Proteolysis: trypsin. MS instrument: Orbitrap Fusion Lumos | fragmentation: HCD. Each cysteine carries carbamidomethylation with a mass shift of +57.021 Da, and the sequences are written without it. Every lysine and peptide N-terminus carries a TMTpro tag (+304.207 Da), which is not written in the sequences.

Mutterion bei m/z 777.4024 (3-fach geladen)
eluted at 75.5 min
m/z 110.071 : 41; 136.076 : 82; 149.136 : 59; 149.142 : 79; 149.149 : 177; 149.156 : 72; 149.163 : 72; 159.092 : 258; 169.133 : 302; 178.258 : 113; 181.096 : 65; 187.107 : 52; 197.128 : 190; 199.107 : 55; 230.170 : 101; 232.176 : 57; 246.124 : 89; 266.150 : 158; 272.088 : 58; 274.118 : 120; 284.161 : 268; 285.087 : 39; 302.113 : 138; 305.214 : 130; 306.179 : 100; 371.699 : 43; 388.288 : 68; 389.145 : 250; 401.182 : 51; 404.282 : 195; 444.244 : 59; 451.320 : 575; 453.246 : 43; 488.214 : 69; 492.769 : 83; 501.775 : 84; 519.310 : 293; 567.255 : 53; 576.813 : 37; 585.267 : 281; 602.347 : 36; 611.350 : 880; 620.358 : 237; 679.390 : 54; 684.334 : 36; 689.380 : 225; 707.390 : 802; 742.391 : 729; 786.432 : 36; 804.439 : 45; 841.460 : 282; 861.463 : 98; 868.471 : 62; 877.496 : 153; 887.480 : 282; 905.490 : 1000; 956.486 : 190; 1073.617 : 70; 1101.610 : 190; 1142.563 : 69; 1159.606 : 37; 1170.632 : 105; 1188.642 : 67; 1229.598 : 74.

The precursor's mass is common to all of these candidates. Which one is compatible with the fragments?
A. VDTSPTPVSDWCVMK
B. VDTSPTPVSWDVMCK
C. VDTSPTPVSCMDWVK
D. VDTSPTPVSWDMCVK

Candidate B, VDTSPTPVSWDVMCK.

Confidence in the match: fairly confident, 90%
Peak assignments:
159.09	immonium W
169.13	internal-PV-CO
181.10	internal-PT-H2O
187.11	internal-VS
197.13	internal-PV
199.11	internal-PT
246.12	internal-SW-CO
266.15	internal-PVS-H2O
274.12	internal-SW
284.16	internal-PVS
302.11	internal-WD
305.21	intact tag
306.18	y2(2+)
371.70	y3(2+)
389.15	internal-SWD
401.18	internal-WDV
404.28	b1
451.32	y1
488.21	internal-VSWD
519.31	b2
585.27	internal-PVSWD
602.35	b3-H2O
611.35	y2
620.36	b3
679.39	a4
684.33	internal-PVSWDV
689.38	b4-H2O
707.39	b4
742.39	y3
786.43	b5-H2O
804.44	b5
841.46	y4
877.50	a6
887.48	b6-H2O
905.49	b6
956.49	y5
1073.62	a8
1101.61	b8
1142.56	y6
1170.63	b9-H2O
1188.64	b9
1229.60	y7